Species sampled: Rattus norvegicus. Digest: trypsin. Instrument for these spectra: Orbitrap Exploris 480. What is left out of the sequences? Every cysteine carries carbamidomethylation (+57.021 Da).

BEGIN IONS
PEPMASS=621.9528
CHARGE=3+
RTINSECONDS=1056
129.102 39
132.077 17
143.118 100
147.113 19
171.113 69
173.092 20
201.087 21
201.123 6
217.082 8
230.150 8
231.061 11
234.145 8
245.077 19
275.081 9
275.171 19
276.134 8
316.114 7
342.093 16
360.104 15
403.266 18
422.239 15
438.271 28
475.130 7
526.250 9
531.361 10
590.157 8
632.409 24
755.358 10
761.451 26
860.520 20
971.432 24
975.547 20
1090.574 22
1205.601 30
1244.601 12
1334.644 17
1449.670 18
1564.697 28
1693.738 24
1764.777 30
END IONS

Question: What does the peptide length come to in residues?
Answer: Its length is 16 residues.

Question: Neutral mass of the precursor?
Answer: In daltons, 1862.837, from (m/z − 1.00728) × 3.

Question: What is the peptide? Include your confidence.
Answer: VAEDDEDDDVETKKQK (confidence 99%)

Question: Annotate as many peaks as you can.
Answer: 129.10 [y1-H2O] | 143.12 [a2] | 147.11 [y1] | 171.11 [b2] | 173.09 [internal AE-CO] | 201.09 [internal AE] | 217.08 [internal ED-CO] | 230.15 [internal TK] | 231.06 [internal DD] | 245.08 [internal ED] | 275.17 [y2] | 316.11 [internal AED] | 342.09 [internal EDD-H2O] | 360.10 [internal EDD] | 403.27 [y3] | 475.13 [internal DDED] | 531.36 [y4] | 632.41 [y5] | 761.45 [y6] | 860.52 [y7] | 975.55 [y8] | 1090.57 [y9] | 1205.60 [y10] | 1334.64 [y11] | 1449.67 [y12] | 1564.70 [y13] | 1693.74 [y14] | 1764.78 [y15]

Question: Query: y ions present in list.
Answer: y1, y2, y3, y4, y5, y6, y7, y8, y9, y10, y11, y12, y13, y14 and y15.

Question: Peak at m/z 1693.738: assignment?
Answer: m/z 1693.738 represents y14, namely the last 14 residues (EDDEDDDVETKKQK), charge 1+.

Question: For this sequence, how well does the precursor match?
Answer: The error is -0.8 ppm, given a calculated m/z of 621.9533.